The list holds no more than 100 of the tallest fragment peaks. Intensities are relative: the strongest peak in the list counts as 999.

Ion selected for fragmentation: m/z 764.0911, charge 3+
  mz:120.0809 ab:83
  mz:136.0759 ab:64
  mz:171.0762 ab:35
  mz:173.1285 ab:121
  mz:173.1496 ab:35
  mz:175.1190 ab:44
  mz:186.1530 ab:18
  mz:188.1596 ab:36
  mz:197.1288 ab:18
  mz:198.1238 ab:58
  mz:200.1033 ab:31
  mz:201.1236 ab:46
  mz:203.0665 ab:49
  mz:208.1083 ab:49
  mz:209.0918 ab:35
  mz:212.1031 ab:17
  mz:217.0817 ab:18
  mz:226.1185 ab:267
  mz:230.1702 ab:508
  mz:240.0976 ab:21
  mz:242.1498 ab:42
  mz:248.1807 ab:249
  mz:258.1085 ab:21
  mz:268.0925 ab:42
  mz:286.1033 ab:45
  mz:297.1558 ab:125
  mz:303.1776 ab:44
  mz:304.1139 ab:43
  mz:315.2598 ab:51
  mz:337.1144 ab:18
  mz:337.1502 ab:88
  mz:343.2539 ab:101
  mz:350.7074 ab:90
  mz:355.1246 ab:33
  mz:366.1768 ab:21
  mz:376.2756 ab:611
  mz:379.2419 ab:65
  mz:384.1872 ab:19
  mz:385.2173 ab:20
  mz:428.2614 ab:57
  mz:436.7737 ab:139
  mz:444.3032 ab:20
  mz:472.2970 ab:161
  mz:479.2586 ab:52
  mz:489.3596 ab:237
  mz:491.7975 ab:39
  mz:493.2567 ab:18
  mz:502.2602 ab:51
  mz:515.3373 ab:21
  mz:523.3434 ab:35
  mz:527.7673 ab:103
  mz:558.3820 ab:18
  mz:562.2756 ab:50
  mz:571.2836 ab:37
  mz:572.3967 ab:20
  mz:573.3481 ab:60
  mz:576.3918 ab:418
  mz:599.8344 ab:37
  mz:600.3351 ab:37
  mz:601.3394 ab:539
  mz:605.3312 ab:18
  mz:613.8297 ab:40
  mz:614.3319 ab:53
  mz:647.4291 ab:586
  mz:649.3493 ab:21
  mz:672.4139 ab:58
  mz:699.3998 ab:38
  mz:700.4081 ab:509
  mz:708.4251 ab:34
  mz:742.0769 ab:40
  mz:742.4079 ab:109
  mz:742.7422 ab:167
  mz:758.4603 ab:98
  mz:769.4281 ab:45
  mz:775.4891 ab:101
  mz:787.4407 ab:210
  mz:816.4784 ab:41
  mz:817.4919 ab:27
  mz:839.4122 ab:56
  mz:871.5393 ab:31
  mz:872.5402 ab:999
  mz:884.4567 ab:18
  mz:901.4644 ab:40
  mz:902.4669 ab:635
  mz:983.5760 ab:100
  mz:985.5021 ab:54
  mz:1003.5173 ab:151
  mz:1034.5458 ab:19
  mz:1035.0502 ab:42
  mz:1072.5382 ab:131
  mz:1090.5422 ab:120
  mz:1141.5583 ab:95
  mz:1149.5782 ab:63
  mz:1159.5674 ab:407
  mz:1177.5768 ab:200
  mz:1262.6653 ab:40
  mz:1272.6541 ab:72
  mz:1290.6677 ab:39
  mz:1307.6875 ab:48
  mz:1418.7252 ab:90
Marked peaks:
173.1285 internal-SL-28
198.1238 internal-QP-28
200.1033 internal-QA
201.1236 internal-SL
203.0665 internal-SD
217.0817 internal-DT
226.1185 internal-QP
230.1702 tag ion
242.1498 internal-LQ
286.1033 internal-SDT-18
297.1558 internal-PQA
304.1139 internal-SDT
315.2598 a1
343.2539 b1
376.2756 y1
379.2419 y5-18^2
384.1872 internal-PQAS
428.2614 y6-17^2
436.7737 y6^2
444.3032 a2
472.2970 b2
489.3596 y2
491.7975 y7-18^2
558.3820 y3-18
573.3481 a3
576.3918 y3
601.3394 b3
647.4291 y4
672.4139 a4
700.4081 b4
758.4603 y5-17
769.4281 b5-18
775.4891 y5
787.4407 b5
872.5402 y6
884.4567 b6-18
901.4644 y15-17^2
902.4669 b6
983.5760 y7-17
985.5021 b7-18
1003.5173 b7
1072.5382 b8-18
1090.5422 b8
1149.5782 a9
1159.5674 b9-18
1177.5768 b9
1262.6653 a10
1272.6541 b10-18
1290.6677 b10
1418.7252 b11
Assignment: (+229.16)-IEEVSDTSSLQPQASLK(+229.16)
Confidence in the match: confident, 99%
Competing matches: none
Calculated mass: 2289.2470 Da
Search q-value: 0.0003
Source protein: RNA polymerase II-associated protein 3 (RPAP3, Q9H6T3)
Species: Homo sapiens

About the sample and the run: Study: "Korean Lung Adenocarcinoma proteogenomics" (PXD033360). Sample organism: Homo sapiens. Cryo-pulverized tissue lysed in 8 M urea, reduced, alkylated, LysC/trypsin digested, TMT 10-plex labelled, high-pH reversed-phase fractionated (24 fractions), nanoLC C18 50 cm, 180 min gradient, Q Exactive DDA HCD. The sample: material: lung tissue; clinical group: never-smoker lung adenocarcinoma without EGFR or ALK alteration; extract: tryptic peptides, high-pH reversed-phase fraction, global proteome; fraction: 8. Digestion: trypsin. Fragment spectra were generated by HCD and measured on Q Exactive.